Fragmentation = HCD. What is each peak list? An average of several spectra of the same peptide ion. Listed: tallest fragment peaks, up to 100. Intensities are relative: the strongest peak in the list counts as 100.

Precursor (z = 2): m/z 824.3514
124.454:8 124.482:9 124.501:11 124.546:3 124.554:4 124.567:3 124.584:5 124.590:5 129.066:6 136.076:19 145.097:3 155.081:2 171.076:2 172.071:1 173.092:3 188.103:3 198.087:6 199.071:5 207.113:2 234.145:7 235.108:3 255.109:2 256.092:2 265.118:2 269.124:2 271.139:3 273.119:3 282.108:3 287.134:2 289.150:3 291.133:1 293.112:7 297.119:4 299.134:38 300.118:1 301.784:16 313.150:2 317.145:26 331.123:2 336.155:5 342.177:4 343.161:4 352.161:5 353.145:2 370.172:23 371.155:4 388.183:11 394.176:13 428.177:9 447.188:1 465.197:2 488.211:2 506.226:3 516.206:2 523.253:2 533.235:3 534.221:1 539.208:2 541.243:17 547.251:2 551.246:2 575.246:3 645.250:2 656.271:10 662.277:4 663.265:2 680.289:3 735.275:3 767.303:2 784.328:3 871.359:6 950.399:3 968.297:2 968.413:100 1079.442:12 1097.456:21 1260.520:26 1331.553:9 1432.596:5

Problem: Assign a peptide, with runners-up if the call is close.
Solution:
#1 TNTAYEPSQDFC(cam)SK - very strong

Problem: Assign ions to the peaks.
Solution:
- 136.076: Imm-Y
- 145.097: int TA-CO
- 155.081: int TA-H2O
- 173.092: int TA
- 188.103: a2
- 198.087: b2-H2O
- 199.071: b2-NH3
- 207.113: int AY-CO
- 234.145: y2
- 235.108: int AY
- 265.118: int YE-CO
- 269.124: int NTA-H2O
- 287.134: int NTA
- 289.150: a3
- 293.112: int YE
- 299.134: b3-H2O
- 300.118: b3-NH3
- 313.150: int PSQ
- 317.145: b3
- 331.123: int SQD
- 336.155: int TAY
- 370.172: b4-H2O
- 371.155: b4-NH3
- 388.183: b4
- 394.176: y3
- 428.177: int PSQD
- 465.197: int TAYE
- 523.253: a5
- 533.235: b5-H2O
- 534.221: b5-NH3
- 541.243: y4
- 551.246: b5
- 575.246: int PSQDF
- 656.271: y5
- 662.277: b6-H2O
- 663.265: b6-NH3
- 680.289: b6
- 735.275: int PSQDFC(cam)
- 767.303: y6-NH3
- 784.328: y6
- 871.359: y7
- 950.399: y8-H2O
- 968.413: y8
- 1079.442: y9-H2O
- 1097.456: y9
- 1260.520: y10
- 1331.553: y11
- 1432.596: y12